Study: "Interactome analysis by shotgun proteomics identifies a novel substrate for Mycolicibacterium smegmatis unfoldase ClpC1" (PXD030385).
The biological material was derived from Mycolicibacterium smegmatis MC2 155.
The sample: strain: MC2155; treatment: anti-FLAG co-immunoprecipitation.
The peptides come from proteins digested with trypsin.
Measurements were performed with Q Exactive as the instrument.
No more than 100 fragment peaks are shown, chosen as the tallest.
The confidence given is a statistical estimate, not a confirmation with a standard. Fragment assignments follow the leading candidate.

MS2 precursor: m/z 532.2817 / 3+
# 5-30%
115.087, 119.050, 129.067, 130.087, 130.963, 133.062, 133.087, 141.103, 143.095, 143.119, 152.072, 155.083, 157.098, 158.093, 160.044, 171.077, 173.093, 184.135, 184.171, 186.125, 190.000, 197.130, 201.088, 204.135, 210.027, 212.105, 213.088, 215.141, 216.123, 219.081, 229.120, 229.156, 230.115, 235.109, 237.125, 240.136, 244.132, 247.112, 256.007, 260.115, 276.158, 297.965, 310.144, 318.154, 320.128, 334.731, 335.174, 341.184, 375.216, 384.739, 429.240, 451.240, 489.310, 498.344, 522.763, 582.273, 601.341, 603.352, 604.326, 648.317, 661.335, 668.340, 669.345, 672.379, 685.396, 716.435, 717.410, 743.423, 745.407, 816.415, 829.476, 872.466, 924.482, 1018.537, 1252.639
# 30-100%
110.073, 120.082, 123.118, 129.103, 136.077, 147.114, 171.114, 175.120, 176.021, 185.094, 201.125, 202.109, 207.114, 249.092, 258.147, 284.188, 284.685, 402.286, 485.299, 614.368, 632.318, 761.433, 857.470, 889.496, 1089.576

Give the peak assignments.
175.120  y1+ +R
402.286  y3+ +KV
614.368  y5+ +PD
761.433  y6+ +F
889.496  y7+ +Q
1018.537  y8+ +E
1089.576  y9+ +A
1252.639  y10+ +Y
171.114  b2+ +IG
661.335  b12++
158.093  y1-NH3+
743.423  y6-H2O+
872.466  y7-NH3+
668.340  y11-H2O++
143.119  a2+
212.105  int(GAT-H2O)
230.115  int(GAT)
341.184  int(PDK)
120.082  imm F
136.077  imm Y

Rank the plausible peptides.
IGATYAEQFPDKVR
ID confidence: 99%